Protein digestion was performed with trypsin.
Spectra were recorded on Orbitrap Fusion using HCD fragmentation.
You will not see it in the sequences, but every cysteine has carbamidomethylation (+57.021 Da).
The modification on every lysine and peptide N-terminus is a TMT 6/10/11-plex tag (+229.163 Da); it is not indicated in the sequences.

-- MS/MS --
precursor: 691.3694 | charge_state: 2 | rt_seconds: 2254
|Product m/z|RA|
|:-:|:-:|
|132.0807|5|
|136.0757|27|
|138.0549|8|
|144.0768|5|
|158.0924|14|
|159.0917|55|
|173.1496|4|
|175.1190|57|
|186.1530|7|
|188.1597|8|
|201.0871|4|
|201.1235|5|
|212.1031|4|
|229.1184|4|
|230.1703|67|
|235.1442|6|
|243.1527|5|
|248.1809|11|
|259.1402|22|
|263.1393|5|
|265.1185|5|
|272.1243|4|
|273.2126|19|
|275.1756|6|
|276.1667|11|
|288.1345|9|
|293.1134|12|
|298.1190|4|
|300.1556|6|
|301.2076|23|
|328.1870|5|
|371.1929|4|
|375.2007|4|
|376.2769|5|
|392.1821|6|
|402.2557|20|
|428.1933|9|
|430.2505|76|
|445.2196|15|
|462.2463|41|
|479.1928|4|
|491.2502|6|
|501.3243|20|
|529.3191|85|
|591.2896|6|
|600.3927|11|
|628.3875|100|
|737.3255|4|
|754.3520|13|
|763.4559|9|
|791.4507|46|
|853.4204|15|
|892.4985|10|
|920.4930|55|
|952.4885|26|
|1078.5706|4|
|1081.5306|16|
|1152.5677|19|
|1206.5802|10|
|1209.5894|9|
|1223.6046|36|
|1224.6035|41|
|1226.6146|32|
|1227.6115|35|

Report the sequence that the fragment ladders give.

For the precursor at m/z 691.3694 in charge state 2+, the neutral mass is 1380.724 Da.

Starting from water plus a proton (19.018), the y series reads from the C-terminus:
y1 175.1190: +156.1012 = R
y2 276.1667: +101.0477 = T
y3 462.2463: +186.0796 = W
y4 591.2896: +129.0433 = E
y5 754.3520: +163.0624 = Y
y6 853.4204: +99.0684 = V
y7 952.4885: +99.0681 = V
y8 1081.5306: +129.0421 = E
Delta mass, final y ion to intact peptide (MH+): 300.20 = A with the terminal +229.16

Beginning at a proton (1.007), read the b ions from the N-terminus:
b1 301.2076: +300.2003 = A with the terminal +229.16
b2 430.2505: +129.0429 = E
b3 529.3191: +99.0686 = V
b4 628.3875: +99.0684 = V
b5 791.4507: +163.0632 = Y
b6 920.4930: +129.0423 = E
Remaining mass between the last b ion and MH+ - H2O: 443.23 = unidentified residues

Calculated mass 1380.724 Da; matched peptide AEVVYEWTR.

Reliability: very strong
What each peak is: 175.1190 y1, 276.1667 y2, 462.2463 y3, 591.2896 y4, 754.3520 y5, 853.4204 y6, 952.4885 y7, 1081.5306 y8, 301.2076 b1, 430.2505 b2, 529.3191 b3, 628.3875 b4, 791.4507 b5, 920.4930 b6, 158.0924 y1-NH3, 259.1402 y2-NH3, 445.2196 y3-NH3, 737.3255 y5-NH3, 273.2126 a1, 402.2557 a2, 501.3243 a3, 600.3927 a4, 763.4559 a5, 892.4985 a6, 201.1235 internal-EV-CO, 229.1184 internal-EV, 235.1442 internal-VY-CO, 263.1393 internal-VY, 265.1185 internal-YE-CO, 288.1345 internal-WT, 293.1134 internal-YE, 328.1870 internal-EVV, 392.1821 internal-VYE, 479.1928 internal-YEW, 491.2502 internal-EVVY, 136.0757 Y immonium, 159.0917 W immonium, 230.1703 whole tag